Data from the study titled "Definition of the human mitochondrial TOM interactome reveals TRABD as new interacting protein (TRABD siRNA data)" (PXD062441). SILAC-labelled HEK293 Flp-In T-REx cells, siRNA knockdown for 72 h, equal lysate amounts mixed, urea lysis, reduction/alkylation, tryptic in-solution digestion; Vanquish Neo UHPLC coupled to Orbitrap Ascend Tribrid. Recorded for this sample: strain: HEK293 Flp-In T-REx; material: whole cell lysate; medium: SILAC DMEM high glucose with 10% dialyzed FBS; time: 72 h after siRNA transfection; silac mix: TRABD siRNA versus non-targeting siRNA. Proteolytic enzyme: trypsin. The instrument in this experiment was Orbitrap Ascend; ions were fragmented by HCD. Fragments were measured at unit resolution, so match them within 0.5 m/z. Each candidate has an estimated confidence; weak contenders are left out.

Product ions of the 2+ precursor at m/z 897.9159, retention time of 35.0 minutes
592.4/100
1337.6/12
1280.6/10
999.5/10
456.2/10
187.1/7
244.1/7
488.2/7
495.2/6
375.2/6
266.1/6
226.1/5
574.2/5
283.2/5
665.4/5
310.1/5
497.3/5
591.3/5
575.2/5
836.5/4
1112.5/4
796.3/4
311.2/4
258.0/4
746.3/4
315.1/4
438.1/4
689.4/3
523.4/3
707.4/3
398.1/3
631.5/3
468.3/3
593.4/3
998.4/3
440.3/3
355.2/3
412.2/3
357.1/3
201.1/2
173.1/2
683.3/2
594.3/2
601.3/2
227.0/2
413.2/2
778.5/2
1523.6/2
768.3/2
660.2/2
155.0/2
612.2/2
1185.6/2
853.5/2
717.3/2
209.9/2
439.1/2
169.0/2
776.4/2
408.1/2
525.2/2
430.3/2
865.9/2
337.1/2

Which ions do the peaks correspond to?
y2 +QK(+8.01) at 283.2; y3 +D at 398.1; y4 +P at 495.2; y5 +P at 592.4; y6 +D at 707.4; y7 +E at 836.5; y8 +Y at 999.5; y9 +L at 1112.5; y11 +PA at 1280.6; y12 +G at 1337.6; b2 +EA at 201.1; b7 at 612.2; b8 +A at 683.3; b9 +L at 796.3; y2-17 at 266.1; y5-18 at 574.2; y6-18 at 689.4; b5-18 at 440.3; b6-18 at 497.3; b8-18 at 665.4; a2 at 173.1; a3 at 244.1; y5+i at 593.4

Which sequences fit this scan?
EAAGEGPALYEDPPDQK(+8.01), probability 99%

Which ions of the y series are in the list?
y2, y3, y4, y5, y6, y7, y8, y9, y11 and y12.

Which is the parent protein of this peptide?
DNA repair nuclease/redox regulator APEX1 (APEX1, P27695), residues 36 to 52.

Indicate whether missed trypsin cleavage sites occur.
No.